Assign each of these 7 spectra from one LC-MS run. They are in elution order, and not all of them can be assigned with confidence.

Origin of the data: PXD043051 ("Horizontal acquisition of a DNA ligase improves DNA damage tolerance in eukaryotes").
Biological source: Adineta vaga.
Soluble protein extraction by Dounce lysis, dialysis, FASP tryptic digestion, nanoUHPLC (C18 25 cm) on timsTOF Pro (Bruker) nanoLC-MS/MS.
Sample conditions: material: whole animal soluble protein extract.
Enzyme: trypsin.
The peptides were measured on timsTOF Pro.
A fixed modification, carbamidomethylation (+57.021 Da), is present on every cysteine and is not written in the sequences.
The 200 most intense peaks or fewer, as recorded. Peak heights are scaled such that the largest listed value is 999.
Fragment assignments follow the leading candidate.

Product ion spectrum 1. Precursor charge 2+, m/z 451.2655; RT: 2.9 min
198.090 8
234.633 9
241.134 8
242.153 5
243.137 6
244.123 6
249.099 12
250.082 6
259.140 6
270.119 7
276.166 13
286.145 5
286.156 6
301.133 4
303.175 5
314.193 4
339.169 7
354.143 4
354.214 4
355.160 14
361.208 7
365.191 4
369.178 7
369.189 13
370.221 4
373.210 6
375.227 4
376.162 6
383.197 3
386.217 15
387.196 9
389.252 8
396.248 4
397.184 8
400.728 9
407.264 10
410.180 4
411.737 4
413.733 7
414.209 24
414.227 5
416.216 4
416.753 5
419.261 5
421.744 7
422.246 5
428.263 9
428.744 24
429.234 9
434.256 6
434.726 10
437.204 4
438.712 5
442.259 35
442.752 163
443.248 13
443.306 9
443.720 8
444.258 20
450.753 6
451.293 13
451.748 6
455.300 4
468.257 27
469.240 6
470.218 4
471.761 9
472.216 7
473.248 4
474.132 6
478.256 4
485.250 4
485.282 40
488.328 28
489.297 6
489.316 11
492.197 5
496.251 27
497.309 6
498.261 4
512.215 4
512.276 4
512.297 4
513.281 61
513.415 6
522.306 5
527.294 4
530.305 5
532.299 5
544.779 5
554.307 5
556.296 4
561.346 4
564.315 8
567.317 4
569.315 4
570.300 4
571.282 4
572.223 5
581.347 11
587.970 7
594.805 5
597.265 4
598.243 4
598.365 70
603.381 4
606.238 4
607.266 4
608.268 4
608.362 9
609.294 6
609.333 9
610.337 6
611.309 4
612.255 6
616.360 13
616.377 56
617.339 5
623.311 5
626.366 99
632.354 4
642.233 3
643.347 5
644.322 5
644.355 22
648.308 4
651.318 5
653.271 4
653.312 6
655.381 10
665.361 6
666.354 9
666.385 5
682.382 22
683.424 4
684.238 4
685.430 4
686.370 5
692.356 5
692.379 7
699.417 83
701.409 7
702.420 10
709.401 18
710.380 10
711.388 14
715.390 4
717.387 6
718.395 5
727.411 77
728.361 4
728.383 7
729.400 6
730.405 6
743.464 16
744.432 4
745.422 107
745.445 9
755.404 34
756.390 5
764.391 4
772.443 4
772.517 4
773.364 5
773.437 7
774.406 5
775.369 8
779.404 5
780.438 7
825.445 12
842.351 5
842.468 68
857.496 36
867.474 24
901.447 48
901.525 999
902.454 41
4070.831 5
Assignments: 901.525 is p | 442.752 is p-NH3(2+) | 745.422 is y6 | 626.366 is b5 | 699.417 is a6 | 727.411 is b6 | 598.365 is y5-H2O | 513.281 is b4 | 616.377 is y5 | 485.282 is a4 | 442.259 is p-H2O(2+) | 488.328 is y4 | 496.251 is b4-NH3 | 414.209 is b3 | 709.401 is b6-H2O | 386.217 is a3 | 276.166 is y2 | 710.380 is b6-NH3 | 609.333 is b5-NH3 | 608.362 is b5-H2O | 397.184 is b3-NH3 | 389.252 is y3 | 728.383 is y6-NH3 | 259.140 is y2-NH3 | 610.337 is b5-NH3 iso1 | 373.210 is y6(2+) | 286.156 is b2
ID: REQVLTR (strong, 95%)
PTMs: none
Chemical formula: C37H68N14O12
Theoretical neutral mass: 900.5141 Da
Matched intensity: 62%
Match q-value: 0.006
Observed mass: 900.516 Da

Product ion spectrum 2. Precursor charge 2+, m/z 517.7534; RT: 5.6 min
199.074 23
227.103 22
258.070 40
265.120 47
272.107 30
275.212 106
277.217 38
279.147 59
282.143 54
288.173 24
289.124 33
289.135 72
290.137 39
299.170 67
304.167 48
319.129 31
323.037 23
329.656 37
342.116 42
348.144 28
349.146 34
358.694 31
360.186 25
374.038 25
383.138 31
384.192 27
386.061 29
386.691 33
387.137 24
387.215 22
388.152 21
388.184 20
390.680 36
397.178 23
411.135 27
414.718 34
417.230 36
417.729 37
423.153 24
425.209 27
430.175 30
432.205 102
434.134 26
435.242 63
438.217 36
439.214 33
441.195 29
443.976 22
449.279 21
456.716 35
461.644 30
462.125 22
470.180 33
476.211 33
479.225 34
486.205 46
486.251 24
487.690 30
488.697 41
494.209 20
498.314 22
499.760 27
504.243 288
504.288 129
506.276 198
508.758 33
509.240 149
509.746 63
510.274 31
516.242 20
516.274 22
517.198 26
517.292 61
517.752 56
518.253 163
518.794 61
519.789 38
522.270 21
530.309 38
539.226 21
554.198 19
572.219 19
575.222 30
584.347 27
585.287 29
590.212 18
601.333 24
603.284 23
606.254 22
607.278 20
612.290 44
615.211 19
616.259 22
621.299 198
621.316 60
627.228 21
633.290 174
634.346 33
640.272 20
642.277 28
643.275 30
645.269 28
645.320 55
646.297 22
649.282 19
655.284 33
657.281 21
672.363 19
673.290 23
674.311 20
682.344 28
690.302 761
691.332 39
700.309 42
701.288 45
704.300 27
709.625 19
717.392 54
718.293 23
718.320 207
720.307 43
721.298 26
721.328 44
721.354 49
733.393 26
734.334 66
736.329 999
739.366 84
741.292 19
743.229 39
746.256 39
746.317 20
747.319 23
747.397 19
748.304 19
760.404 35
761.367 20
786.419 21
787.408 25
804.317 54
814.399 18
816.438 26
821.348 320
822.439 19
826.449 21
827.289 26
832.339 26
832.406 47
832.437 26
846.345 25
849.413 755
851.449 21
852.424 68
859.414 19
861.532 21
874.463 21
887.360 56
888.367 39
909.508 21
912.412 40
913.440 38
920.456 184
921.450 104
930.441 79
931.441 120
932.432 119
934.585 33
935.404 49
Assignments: 736.329 is y6 | 849.413 is y7 | 718.320 is y6-H2O | 506.276 is y4 | 621.299 is y5 | 920.456 is y8 | 509.240 is p-NH3(2+) | 275.212 is y2 | 299.170 is b3 | 435.242 is y3 | 509.746 is p-NH3(2+) iso1 | 517.752 is p(2+) | 282.143 is b3-NH3 | 417.230 is y3-H2O | 425.209 is y7(2+) | 397.178 is b4-NH3 | 603.284 is y5-H2O
ID: NALDDACKK (very strong, 98%)
PTMs: only the fixed ones
Chemical formula: C41H71N13O16S
Theoretical neutral mass: 1033.4862 Da
Matched intensity: 32%
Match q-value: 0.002
Observed mass: 1033.492 Da

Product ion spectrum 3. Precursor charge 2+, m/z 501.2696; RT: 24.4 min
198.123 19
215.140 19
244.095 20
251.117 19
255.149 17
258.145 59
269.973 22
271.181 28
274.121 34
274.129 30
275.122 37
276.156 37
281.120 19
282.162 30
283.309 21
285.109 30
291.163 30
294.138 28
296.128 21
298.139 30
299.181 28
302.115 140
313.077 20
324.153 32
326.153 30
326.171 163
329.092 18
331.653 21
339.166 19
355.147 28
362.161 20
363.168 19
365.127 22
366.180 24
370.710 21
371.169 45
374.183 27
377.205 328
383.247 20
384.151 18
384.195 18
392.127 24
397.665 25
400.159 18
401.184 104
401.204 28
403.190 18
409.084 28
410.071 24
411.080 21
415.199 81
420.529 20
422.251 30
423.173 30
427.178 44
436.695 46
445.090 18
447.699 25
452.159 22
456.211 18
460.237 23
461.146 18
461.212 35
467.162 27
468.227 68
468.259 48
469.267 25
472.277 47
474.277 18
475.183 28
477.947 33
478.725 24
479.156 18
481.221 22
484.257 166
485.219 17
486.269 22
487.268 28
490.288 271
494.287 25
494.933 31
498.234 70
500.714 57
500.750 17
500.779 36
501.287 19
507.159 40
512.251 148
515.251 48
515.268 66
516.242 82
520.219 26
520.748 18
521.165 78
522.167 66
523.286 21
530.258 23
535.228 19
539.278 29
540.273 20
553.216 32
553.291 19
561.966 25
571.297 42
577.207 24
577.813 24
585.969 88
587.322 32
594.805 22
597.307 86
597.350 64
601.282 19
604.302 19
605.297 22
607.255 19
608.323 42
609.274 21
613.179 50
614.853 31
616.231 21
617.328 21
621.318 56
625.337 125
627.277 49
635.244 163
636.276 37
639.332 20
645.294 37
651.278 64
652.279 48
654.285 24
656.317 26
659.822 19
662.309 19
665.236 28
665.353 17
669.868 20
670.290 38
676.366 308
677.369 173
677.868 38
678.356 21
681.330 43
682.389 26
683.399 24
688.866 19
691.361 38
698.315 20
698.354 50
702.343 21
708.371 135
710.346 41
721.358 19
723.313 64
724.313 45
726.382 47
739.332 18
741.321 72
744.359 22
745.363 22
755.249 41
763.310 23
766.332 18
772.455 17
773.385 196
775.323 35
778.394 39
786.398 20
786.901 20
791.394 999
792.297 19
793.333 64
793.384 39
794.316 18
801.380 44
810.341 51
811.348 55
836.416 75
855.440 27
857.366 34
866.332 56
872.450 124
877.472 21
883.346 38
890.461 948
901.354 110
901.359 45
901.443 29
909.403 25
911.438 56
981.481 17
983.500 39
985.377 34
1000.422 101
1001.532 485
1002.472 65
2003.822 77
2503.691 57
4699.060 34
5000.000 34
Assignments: 1001.532 is p | 377.205 is y3 | 490.288 is y4 | 484.257 is a4 | 512.251 is b4 | 302.115 is b2 | 708.371 is b6-H2O | 625.337 is b5 | 258.145 is y2-H2O | 726.382 is b6 | 472.277 is y4-H2O | 371.169 is a3 | 276.156 is y2 | 274.121 is a2
ID: DWPIITEK (weak, 55%)
Observed mass: 1000.525 Da

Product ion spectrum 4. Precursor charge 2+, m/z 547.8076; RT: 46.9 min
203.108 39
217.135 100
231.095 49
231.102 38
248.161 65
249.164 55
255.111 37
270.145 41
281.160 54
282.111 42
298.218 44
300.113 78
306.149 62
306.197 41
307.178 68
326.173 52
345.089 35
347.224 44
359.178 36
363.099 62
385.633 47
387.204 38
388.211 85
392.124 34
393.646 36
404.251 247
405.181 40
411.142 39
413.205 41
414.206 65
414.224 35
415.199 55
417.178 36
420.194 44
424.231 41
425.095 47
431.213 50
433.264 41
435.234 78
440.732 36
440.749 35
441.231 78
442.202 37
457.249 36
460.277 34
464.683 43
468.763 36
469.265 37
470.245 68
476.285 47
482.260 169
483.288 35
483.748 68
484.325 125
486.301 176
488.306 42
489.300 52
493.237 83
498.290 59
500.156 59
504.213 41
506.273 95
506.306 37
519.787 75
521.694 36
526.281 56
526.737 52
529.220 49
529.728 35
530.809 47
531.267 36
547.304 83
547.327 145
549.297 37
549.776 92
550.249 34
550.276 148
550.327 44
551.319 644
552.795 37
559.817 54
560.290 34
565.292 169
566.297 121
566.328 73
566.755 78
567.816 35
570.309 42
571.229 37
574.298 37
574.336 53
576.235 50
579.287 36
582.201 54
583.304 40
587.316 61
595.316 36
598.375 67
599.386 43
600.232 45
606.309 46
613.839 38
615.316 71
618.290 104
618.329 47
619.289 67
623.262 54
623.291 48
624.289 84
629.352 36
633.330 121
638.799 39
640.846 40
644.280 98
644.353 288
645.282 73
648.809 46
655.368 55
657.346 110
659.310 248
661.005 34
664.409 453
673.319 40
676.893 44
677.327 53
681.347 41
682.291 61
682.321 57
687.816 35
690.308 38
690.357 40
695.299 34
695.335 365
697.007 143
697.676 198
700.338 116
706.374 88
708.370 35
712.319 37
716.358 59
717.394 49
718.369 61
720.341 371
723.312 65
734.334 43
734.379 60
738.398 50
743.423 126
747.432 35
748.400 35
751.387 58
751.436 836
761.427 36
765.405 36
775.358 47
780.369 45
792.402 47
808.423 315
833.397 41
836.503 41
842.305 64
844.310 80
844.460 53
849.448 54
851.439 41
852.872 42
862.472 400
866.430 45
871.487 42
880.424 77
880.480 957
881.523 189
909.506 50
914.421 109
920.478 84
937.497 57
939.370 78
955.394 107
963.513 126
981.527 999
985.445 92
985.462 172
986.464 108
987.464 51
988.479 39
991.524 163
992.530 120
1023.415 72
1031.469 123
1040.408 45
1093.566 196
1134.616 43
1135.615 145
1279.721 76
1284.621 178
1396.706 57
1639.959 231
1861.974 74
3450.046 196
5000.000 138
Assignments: 981.527 is y9 | 880.480 is y8 | 751.436 is y7 | 551.319 is y5 | 664.409 is y6 | 862.472 is y8-H2O | 404.251 is y4 | 482.260 is y9-H2O(2+) | 963.513 is y9-H2O | 248.161 is y2 | 326.173 is b3-H2O | 431.213 is b4 | 413.205 is b4-H2O
ID: ITESLFGVTK (very strong, 99%)
PTMs: none
Chemical formula: C50H83N11O16
Theoretical neutral mass: 1093.6019 Da
Matched intensity: 27%
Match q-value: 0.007
Observed mass: 1093.601 Da

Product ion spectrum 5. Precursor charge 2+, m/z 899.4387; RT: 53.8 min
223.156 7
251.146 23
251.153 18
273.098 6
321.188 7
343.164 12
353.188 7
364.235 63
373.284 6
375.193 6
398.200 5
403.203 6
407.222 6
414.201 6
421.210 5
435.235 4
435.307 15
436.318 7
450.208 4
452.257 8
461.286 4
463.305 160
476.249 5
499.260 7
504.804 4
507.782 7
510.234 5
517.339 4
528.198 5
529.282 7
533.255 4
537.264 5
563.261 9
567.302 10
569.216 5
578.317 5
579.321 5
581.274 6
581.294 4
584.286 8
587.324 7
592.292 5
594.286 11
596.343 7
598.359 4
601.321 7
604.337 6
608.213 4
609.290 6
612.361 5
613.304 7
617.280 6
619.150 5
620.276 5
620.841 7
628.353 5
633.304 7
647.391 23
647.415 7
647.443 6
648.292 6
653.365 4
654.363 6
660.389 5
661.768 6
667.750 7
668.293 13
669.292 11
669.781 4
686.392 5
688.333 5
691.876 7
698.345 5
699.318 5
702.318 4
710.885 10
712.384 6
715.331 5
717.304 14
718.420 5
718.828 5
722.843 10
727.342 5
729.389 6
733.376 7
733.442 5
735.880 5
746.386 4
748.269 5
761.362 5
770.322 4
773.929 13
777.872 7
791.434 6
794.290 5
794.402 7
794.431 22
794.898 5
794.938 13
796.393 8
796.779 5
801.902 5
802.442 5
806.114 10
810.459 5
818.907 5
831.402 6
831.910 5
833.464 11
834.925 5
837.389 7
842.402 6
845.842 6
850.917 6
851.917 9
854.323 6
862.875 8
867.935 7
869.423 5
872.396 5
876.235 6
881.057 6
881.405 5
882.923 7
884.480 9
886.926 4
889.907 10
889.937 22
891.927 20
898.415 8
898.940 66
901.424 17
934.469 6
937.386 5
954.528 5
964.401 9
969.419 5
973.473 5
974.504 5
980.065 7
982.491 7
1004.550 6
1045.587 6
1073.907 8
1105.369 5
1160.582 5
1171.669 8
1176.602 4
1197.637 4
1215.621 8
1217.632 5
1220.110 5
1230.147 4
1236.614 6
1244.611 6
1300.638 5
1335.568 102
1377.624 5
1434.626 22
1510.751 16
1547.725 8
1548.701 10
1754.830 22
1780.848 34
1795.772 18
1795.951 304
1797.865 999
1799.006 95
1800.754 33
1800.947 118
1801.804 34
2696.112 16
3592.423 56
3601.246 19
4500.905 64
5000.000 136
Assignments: 1797.865 is p | 463.305 is b4 | 1335.568 is y11 | 364.235 is b3 | 1434.626 is y12 | 251.153 is b2 | 435.307 is a4 | 668.293 is y11(2+) | 833.464 is b8 | 563.261 is y4 | 1547.725 is y13 | 223.156 is a2 | 718.420 is b7
ID: HIIVPGTDLCEICDR (strong, 90%)
PTMs: only the fixed ones
Chemical formula: C75H124N22O25S2
Theoretical neutral mass: 1796.8549 Da
Matched intensity: 41%
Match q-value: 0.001
Observed mass: 1796.863 Da

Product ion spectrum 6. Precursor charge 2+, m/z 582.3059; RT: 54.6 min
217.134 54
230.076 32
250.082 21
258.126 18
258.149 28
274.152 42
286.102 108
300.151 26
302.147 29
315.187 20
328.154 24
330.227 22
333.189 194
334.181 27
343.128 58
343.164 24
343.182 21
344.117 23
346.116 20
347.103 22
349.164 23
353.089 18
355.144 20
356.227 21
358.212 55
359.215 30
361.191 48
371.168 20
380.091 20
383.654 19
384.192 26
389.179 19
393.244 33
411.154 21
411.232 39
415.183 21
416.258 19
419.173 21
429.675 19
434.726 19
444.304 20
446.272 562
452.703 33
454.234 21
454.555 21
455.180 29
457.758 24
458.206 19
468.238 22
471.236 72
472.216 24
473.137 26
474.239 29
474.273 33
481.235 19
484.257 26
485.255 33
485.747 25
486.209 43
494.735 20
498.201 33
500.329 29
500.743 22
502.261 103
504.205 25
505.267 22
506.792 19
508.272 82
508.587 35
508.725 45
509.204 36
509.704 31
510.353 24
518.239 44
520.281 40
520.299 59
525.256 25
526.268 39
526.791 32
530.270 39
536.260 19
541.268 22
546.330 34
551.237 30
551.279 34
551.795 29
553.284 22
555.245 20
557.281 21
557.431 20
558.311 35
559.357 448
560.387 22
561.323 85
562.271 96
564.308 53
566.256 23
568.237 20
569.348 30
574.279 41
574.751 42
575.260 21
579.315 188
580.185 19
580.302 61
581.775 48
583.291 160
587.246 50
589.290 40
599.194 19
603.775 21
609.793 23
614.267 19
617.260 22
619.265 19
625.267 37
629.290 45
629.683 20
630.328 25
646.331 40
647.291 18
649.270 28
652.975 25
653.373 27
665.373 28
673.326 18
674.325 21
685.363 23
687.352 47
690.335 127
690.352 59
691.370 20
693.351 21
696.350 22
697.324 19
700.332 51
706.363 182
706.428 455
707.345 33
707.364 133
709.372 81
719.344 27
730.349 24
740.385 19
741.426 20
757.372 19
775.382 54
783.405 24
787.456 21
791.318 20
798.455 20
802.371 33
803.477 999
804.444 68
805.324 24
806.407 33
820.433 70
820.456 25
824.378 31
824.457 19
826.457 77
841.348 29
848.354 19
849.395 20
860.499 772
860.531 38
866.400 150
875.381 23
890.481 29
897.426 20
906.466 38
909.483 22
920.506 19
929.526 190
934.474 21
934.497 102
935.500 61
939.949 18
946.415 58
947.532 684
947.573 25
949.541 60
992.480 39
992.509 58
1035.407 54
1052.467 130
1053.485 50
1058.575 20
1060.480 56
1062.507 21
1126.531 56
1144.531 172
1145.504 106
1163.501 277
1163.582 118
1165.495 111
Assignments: 803.477 is y7 | 860.499 is y8 | 947.532 is y9 | 446.272 is y4 | 706.428 is y6 | 559.357 is y5 | 333.189 is y3 | 929.526 is y9-H2O | 286.102 is b3-H2O | 343.128 is b4-H2O | 358.212 is internal PFL | 700.332 is b7-H2O | 587.246 is b6-H2O | 474.273 is y9(2+) | 343.164 is internal TSGP
ID: DTSGPFLLGTR (very strong, 98%)
PTMs: none
Chemical formula: C51H82N14O17
Theoretical neutral mass: 1162.5982 Da
Matched intensity: 39%
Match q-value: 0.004
Observed mass: 1162.597 Da

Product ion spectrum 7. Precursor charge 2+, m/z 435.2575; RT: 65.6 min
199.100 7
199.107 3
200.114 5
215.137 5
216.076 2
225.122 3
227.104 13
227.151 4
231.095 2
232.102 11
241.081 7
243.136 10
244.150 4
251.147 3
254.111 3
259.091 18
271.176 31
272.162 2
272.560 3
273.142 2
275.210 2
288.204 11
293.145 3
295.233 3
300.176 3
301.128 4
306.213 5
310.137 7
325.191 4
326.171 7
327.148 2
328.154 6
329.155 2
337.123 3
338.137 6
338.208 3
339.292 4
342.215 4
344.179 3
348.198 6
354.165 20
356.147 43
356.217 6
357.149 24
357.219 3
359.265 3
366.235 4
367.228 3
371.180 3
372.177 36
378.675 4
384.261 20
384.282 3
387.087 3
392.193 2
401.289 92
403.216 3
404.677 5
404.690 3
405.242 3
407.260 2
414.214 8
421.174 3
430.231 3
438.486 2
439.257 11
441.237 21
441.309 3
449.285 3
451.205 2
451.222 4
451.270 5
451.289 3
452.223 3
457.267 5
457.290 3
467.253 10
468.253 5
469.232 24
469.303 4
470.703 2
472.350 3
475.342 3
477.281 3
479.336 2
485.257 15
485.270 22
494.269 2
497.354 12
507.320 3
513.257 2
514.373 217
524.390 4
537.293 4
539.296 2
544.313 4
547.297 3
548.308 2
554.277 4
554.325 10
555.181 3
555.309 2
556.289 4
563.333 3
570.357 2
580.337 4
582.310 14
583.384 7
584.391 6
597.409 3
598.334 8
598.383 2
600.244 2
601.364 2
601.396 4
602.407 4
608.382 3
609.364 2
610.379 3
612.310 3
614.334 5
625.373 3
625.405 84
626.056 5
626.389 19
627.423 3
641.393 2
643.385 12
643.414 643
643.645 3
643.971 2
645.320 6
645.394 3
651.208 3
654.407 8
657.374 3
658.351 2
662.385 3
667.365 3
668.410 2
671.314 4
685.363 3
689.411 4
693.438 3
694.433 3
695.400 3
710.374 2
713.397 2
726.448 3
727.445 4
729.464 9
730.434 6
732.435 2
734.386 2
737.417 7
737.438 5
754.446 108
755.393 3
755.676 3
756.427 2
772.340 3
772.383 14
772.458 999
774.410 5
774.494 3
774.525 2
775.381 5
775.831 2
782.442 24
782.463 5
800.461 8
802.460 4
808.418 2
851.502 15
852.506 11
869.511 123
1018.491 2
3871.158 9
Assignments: 772.458 is y6 | 643.414 is y5 | 514.373 is y4 | 869.511 is p | 754.446 is y6-H2O | 401.289 is y3 | 625.405 is y5-H2O | 356.147 is b3 | 372.177 is internal EEI | 271.176 is y2-NH3 | 469.232 is b4 | 441.237 is a4 | 384.261 is y3-NH3 | 354.165 is internal EEI-H2O | 626.389 is y5-NH3 | 259.091 is internal EE | 582.310 is b5 | 227.104 is b2 | 288.204 is y2 | 554.325 is a5 | 243.136 is internal EI | 241.081 is internal EE-H2O | 356.217 is internal EII | 338.137 is b3-H2O | 328.154 is a3 | 469.303 is internal EIIL | 451.222 is b4-H2O | 199.107 is a2 | 338.208 is internal EII-H2O | 357.219 is internal EII iso1 | 225.122 is internal EI-H2O | 695.400 is b6 | 329.155 is a3 iso1
ID: PEEIILR (moderate, 70%)
Observed mass: 868.500 Da